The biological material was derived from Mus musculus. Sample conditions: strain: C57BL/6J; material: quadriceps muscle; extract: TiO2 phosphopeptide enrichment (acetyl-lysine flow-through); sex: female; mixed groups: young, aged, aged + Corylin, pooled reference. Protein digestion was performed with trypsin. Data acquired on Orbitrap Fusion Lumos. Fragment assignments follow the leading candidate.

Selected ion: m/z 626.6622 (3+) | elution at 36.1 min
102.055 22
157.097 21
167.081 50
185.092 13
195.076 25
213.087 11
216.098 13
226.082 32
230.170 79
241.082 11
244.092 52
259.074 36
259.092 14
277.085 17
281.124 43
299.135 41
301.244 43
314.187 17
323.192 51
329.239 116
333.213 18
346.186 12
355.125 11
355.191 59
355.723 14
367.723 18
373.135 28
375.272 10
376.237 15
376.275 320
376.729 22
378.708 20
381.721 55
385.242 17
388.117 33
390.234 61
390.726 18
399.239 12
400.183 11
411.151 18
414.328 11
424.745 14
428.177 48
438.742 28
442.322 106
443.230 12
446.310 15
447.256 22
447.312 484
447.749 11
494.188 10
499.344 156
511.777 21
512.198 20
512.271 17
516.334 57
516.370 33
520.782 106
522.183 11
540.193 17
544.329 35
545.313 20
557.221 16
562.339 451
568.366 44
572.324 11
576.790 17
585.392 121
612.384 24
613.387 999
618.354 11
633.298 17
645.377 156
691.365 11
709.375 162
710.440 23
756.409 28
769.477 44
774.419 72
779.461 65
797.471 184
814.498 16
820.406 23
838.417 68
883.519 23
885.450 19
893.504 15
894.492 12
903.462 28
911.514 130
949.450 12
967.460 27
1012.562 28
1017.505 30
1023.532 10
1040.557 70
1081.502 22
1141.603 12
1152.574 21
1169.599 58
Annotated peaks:
- 102.055: Imm-E
- 157.097: int(PS-CO)
- 167.081: int(PS-H2O)
- 185.092: int(PS)
- 216.098: int(NE-CO)
- 226.082: int(NE-H2O)
- 230.170: cleaved tag
- 241.082: int(EE-H2O)
- 244.092: int(NE)
- 259.074: int(EM(ox)-H2O)
- 259.092: int(EE)
- 277.085: int(EM(ox))
- 281.124: int(NPS-H2O)
- 299.135: int(NPS)
- 301.244: a1
- 323.192: y4-CH4SO^2
- 329.239: b1
- 355.125: int(NEE-H2O)
- 355.191: y4^2
- 373.135: int(NEE)
- 376.275: y1
- 414.328: a2
- 428.177: int(PSNE)
- 442.322: b2
- 447.312: y2
- 499.344: b3
- 544.329: y3-H2O
- 545.313: y3-NH3
- 557.221: int(PSNEE)
- 562.339: y3
- 585.392: a4
- 613.387: b4
- 633.298: y9^2
- 645.377: y4-CH4SO
- 691.365: y4-H2O
- 709.375: y4
- 710.440: b5
- 769.477: a6
- 774.419: y5-CH4SO
- 779.461: b6-H2O
- 797.471: b6
- 820.406: y5-H2O
- 838.417: y5
- 883.519: a7
- 893.504: b7-H2O
- 894.492: b7-NH3
- 903.462: y6-CH4SO
- 911.514: b7
- 949.450: y6-H2O
- 967.460: y6
- 1012.562: a8
- 1017.505: y7-CH4SO
- 1023.532: b8-NH3
- 1040.557: b8
- 1081.502: y7
- 1141.603: a9
- 1152.574: b9-NH3
- 1169.599: b9
Interpretation: (tmt)-VLGNPSNEEM(ox)N(deam)AK(tmt)
ID confidence: firm
Modified residues: a TMT 6/10/11-plex tag on the N-terminus, oxidation on M10, deamidation on N11 and a TMT 6/10/11-plex tag on K13 | Precursor error: +2.2 ppm | Bonds covered: 12 of 12 | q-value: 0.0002 | Protein: Myosin light chain 1/3, skeletal muscle isoform (Myl1, P05977) | Residues: 88-100 | Measured neutral mass: 1876.965 Da | Stretches of unproven order: none